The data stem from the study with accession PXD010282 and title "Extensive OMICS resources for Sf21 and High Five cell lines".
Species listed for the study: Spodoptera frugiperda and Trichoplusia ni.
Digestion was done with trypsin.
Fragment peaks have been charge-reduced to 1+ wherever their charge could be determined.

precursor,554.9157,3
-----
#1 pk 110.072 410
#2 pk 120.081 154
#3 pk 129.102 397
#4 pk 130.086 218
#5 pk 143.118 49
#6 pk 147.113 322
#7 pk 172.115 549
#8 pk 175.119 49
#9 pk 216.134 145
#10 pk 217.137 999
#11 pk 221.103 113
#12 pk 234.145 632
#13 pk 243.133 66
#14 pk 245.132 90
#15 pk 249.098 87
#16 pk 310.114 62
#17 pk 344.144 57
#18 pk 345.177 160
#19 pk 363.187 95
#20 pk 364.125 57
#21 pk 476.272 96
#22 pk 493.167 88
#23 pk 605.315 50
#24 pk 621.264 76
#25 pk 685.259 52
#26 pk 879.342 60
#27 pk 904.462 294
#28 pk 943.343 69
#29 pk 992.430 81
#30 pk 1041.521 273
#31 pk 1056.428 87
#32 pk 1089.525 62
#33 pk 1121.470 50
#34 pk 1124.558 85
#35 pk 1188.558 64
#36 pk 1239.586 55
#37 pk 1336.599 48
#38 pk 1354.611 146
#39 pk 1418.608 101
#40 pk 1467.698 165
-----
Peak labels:
147.113,y_1
234.145,y_2
363.187,y_3
476.272,y_4
605.315,y_5
904.462,y_8
1041.521,y_9
1188.558,y_10
1418.608,y_12
245.132,b_2
129.102,y_1-18
130.086,y_1-17
216.134,y_2-18
345.177,y_3-18
1124.558,y_10-64
1239.586,y_11-64
1354.611,y_12-64
1467.698,y_13-64
217.137,a_2
243.133,int(LE)
344.144,int(LDD)
110.072,imm(H)
Best hit: MLDDM[+15.9949]HGLEELESK - very strong, 98%
Mods: oxidation on M5 | Molecular formula: C68H111N17O27S2 | Error: -1.4 ppm | Share of listed intensity explained: 73% | Bonds covered: 9 of 13